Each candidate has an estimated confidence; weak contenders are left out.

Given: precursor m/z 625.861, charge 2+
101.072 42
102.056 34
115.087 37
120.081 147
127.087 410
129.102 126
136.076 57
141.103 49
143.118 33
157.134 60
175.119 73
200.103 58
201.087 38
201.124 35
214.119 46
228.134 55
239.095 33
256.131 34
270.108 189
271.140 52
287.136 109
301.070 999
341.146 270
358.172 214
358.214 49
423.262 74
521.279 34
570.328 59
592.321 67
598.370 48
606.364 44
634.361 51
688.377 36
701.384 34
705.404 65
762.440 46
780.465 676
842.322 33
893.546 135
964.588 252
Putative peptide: DK(carb)ALPLFYLK [90%]
Modified residues: carbamylation on K2 | Formula: C61H95N13O15 | Calculated mass: 1249.7071 Da | Share of listed intensity explained: 50% | Cleavages seen: 5 of 9 | Stretches of unproven order: D1-K2, P5-L6, Y8-K10
Explained peaks: {"780.465": "y6", "341.146": "b3-17", "964.588": "y8", "358.172": "b3", "270.108": "b2-17", "120.081": "imm(F)", "893.546": "y7", "129.102": "y1-18", "287.136": "b2", "423.262": "y3", "570.328": "y4", "136.076": "imm(Y)", "634.361": "int. PLFYL", "358.214": "int. PLF", "521.279": "int. PLFY"}

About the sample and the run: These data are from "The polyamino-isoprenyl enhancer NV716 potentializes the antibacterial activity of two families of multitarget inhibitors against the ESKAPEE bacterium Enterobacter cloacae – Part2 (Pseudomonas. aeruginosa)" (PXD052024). Species: Pseudomonas aeruginosa BWHPSA046. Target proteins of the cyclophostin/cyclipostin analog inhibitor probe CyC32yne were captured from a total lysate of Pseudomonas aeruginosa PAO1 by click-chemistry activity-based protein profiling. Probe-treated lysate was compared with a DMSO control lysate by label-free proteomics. Recorded for this sample: strain: PAO1; material: total cell lysate; extract: streptavidin enrichment of desthiobiotin-clicked proteins. The proteins underwent trypsin digestion. The instrument in this experiment was Q Exactive Plus. The peak lists were processed by MaxQuant, which moves fragments of known charge to their 1+ m/z.